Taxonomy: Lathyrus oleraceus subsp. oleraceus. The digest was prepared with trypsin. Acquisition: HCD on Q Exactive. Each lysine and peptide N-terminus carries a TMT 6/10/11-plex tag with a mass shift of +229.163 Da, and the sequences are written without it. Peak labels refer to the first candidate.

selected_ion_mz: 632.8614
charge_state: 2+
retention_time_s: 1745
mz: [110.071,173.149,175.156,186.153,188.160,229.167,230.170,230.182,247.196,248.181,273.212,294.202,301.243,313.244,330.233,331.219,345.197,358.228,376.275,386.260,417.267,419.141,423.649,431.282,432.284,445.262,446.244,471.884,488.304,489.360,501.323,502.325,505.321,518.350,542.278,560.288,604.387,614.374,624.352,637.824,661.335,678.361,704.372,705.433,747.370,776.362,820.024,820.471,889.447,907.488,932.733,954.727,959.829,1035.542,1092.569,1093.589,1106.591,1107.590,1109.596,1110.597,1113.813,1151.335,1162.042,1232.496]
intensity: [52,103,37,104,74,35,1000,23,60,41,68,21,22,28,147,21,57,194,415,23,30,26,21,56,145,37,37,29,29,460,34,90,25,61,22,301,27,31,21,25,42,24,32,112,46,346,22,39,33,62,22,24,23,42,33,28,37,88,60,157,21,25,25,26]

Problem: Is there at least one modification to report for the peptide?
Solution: The answer is no.

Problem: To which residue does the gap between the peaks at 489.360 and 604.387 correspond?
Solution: The residue matching the gap of 115.027 is aspartate (D), residue mass 115.027.

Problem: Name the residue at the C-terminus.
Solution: Residue: lysine (K).

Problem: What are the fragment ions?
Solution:
mz,ion
230.170,tag ion
330.233,a1+
358.228,b1+
376.275,y1+
417.267,a2+
419.141,int(SDTD)
445.262,b2+
489.360,y2+
542.278,b3-H2O+
560.288,b3+
604.387,y3+
624.352,precursor-NH3++
661.335,b4+
705.433,y4+
776.362,b5+
889.447,b6+
907.488,y6+

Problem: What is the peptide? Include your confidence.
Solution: {"QSDTDIK": "secure"}